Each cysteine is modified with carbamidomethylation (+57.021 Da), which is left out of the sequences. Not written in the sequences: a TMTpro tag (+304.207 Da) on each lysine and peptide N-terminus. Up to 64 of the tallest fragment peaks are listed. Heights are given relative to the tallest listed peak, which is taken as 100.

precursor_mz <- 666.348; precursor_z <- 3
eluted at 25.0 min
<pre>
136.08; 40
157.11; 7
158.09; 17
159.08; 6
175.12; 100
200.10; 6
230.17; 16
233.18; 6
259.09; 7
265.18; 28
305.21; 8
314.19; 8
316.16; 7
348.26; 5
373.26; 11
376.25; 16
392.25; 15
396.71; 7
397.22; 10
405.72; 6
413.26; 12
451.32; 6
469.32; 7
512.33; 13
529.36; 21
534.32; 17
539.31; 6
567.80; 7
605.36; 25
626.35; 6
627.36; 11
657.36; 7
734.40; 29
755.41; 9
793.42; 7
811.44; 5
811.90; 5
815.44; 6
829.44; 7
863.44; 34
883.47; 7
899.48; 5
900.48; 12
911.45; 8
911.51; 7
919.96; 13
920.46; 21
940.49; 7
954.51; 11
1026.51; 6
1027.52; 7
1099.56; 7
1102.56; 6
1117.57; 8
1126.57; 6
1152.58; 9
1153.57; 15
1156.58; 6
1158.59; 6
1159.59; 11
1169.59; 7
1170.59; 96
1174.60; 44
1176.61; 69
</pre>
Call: ATGAEEYAQQDVVRR (secure)
Formula: C78[13C]7H138N24[15N]2O29; Calculated monoisotopic mass: 1996.0299 Da; Bond coverage: 8 of 14; Protein: 2',3'-cyclic-nucleotide 3'-phosphodiesterase (Cnp, P13233); Residues whose order the peaks leave open: T2-G3, A8-D11, V12-R14
Marked peaks: 175.12 y1 +R; 529.36 y4 +VVR; 265.18 y4^2+; 567.80 y9^2+; 376.25 b1 +A; 534.32 b3 +TG; 605.36 b4 +A; 734.40 b5 +E; 863.44 b6 +E; 1026.51 b7 +Y; 157.11 y1-H2O; 158.09 y1-NH3; 314.19 y2-NH3; 413.26 y3-NH3; 512.33 y4-NH3; 627.36 y5-NH3; 755.41 y6-NH3; 883.47 y7-NH3; 954.51 y8-NH3; 1117.57 y9-NH3; 348.26 a1; 159.08 internal-TG; 200.10 internal-AQ; 259.09 internal-EE; 136.08 immonium Y; 305.21 cleaved tag; 1027.52 b7 isotope

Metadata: Biological source: Rattus norvegicus. Conditions of this sample: material: whole brain. Proteolysis was carried out with trypsin. Spectra were acquired by HCD fragmentation; the instrument was Orbitrap Fusion.